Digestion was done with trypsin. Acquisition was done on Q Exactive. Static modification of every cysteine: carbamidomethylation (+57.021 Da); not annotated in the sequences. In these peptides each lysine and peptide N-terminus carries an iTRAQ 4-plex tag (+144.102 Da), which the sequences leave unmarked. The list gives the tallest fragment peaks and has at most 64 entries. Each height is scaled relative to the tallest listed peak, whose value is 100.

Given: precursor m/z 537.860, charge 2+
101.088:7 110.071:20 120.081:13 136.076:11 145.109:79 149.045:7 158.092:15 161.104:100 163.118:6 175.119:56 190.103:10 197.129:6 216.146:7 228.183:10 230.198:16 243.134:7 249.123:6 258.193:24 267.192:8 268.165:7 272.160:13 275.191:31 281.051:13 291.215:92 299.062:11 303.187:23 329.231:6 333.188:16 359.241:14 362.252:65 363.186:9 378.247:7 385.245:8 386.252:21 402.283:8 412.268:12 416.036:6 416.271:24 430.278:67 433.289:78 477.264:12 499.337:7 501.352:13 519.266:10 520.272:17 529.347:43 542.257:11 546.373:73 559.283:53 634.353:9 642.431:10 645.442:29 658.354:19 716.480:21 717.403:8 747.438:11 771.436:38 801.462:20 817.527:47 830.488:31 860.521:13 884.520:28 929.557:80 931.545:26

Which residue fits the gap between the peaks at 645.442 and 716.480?
Delta = 71.038; match: alanine (A) (residue mass 71.037).

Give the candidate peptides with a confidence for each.
#1 ITAVIAAK	99%

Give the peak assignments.
y1 = 291.215, tag ion = 145.109, y3 = 433.289, y4 = 546.373, b3 = 430.278, y2 = 362.252, y7 = 817.527, b4 = 529.347, y5 = 645.442, b1 = 258.193, y6 = 716.480, a1 = 230.198, b2 = 359.241, a4 = 501.352, int TAV = 272.160, b3-18 = 412.268, b5 = 642.431, int TAVI = 385.245, a3 = 402.283

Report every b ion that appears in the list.
b1, b2, b3, b4 and b5.

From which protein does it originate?
Tripeptidyl-peptidase 2 (Tpp2, Q64514), residues 631 to 638.

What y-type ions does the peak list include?
y1, y2, y3, y4, y5, y6 and y7.